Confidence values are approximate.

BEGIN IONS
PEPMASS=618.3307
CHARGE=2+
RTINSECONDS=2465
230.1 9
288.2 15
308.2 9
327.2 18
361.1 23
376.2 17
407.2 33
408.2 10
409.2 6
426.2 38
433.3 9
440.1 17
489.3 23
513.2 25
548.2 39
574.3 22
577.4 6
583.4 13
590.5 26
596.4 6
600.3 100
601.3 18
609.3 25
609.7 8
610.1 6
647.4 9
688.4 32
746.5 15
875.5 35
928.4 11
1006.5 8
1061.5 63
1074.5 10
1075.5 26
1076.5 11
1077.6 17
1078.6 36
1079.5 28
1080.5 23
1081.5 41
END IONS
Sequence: [TMTpro]-QDVVEADR (prob. 99%)
Modifications: a TMTpro tag on the N-terminus
Elemental formula: C45[13C]7H87N13[15N]2O19
Precursor error: -0.8 ppm
Matched intensity: 29%
Neutral mass: 1234.647 Da
Fragment matches:
ion	m/z
y3 +ADR	361.1
y6 +VVE	688.4
b1 +[TMTpro]-Q	433.3
b2 +D	548.2
b3 +V	647.4
b4 +V	746.5
b5 +E	875.5
b7 +AD	1061.5
b6-H2O	928.4
parent-H2O^2+	609.3

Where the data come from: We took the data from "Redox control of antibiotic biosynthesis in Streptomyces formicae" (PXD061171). Derived from Streptomyces formicae. Recorded for this sample: material: whole-cell biomass; medium: SFM agar; time: 5 days growth. Enzymatic digestion was performed using trypsin. Spectra were recorded on Orbitrap Eclipse using CID fragmentation. Fragment masses are of low resolution, good to about 0.5 m/z.